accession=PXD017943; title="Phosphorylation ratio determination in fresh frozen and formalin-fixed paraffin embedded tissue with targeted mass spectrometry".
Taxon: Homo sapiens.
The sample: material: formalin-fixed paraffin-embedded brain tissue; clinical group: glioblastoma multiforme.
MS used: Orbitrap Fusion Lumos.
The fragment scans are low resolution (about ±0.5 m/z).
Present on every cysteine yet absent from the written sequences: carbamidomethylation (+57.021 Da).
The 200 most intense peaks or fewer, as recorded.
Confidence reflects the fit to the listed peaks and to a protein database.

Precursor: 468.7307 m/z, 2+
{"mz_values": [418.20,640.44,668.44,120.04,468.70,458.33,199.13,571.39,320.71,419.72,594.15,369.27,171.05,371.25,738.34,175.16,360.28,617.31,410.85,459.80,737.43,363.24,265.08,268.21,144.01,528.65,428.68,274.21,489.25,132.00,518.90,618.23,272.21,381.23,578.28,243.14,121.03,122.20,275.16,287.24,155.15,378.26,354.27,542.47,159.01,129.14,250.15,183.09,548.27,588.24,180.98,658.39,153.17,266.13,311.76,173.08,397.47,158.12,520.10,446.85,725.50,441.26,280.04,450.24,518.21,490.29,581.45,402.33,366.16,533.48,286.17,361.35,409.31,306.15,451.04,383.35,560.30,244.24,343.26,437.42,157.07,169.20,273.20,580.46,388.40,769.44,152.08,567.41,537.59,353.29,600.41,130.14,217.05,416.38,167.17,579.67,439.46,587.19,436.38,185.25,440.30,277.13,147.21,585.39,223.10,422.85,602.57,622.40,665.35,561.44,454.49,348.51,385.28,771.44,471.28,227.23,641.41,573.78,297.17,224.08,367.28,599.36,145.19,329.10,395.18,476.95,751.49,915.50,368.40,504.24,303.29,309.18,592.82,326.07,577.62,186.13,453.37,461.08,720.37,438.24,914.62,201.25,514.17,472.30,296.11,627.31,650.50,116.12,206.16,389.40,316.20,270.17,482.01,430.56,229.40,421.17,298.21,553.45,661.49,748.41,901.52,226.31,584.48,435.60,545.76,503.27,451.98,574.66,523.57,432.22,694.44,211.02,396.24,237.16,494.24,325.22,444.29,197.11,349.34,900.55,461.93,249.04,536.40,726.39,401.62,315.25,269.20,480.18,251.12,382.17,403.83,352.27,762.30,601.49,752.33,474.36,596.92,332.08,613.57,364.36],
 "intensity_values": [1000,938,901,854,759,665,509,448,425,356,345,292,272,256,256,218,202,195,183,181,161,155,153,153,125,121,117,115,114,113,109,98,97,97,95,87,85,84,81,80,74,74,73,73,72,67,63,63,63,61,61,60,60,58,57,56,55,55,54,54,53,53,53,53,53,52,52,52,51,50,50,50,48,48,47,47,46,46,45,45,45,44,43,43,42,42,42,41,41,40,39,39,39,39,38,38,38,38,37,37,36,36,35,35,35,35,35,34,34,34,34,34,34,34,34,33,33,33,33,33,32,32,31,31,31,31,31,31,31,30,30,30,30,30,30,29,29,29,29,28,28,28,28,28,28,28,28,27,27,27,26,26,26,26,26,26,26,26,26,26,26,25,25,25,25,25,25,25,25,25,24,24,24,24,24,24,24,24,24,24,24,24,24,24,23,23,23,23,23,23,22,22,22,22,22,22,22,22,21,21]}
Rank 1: TPS[Phospho]ISPVR - 0.98
Formula: C37H66N11O15P
Theoretical neutral mass: 935.4477 Da
Explained intensity: 38%
Protein match: Catenin delta-2 (CTNND2, Q9UQB3)
Organism: Homo sapiens
Order not shown by the fragments: none
Annotation: y1+ at 175.16, y2+ at 274.21, y3+ at 371.25, y4+ at 458.33, y5+ at 571.39, y6+ at 738.34, y7++ at 418.20, b2+ at 199.13, b3+ at 366.16, y6-H3PO4+ at 640.44, y6-H3PO4++ at 320.71, y7-H3PO4+ at 737.43, y7-H3PO4++ at 369.27, b3-H3PO4+ at 268.21, b4-H3PO4+ at 381.23, b5-H2O+ at 548.27, a2+ at 171.05, parent-H3PO4++ at 419.72, parent-H2O++ at 459.80, b4-H3PO4+ iso1 at 382.17, y6-H3PO4+ iso1 at 641.41